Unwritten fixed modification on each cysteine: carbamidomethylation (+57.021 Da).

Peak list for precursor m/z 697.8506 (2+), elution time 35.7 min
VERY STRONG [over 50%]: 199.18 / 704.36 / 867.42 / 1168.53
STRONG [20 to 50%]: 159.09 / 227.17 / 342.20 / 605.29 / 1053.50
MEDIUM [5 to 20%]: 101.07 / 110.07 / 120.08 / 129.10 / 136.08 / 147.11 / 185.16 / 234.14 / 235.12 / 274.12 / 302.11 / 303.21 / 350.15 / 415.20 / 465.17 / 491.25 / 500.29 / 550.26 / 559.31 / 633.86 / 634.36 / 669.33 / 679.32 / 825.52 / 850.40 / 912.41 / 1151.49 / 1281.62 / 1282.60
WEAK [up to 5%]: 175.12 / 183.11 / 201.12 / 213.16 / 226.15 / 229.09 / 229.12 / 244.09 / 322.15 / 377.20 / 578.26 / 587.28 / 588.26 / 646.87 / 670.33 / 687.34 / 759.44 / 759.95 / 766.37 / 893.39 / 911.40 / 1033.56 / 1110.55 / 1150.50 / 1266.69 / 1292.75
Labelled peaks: {"199.18": "a2", "1168.53": "y9", "867.42": "y7", "704.36": "y6", "342.20": "b3", "1053.50": "y8", "227.17": "b2", "605.29": "y5", "159.09": "immonium W", "1281.62": "y10", "129.10": "y1-18", "274.12": "DW-28 internal", "302.11": "DW internal", "465.17": "DWY internal", "136.08": "immonium Y", "147.11": "y1", "491.25": "y4", "1151.49": "y9-17", "350.15": "WY internal", "415.20": "LDW internal", "850.40": "y7-17", "687.34": "y6-17", "322.15": "WY-28 internal", "588.26": "y5-17", "578.26": "LDWY internal", "587.28": "y5-18", "229.12": "LD internal", "229.09": "NN internal", "377.20": "y3", "201.12": "LD-28 internal"}
Peptide call: ILDWYVNNTEK, high
Modifications: none
Precursor error: -0.8 ppm
Explained intensity: 77%
Bonds covered: 9 of 10
Protein match: Transaldolase (NEZAVI_LOCUS4830, A0A9P0H0C2)
Location: 187-197
Protein's organism: Nezara viridula
Neutral mass: 1393.687 Da
Residues the ladder does not order: T9-E10

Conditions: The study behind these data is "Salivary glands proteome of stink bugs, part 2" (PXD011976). organism=Nezara viridula. Sample conditions: material: salivary glands; sex and stage: mature female; extract: soluble protein extract, trypsin digest. Proteolysis: trypsin. The instrument used was Q Exactive Plus.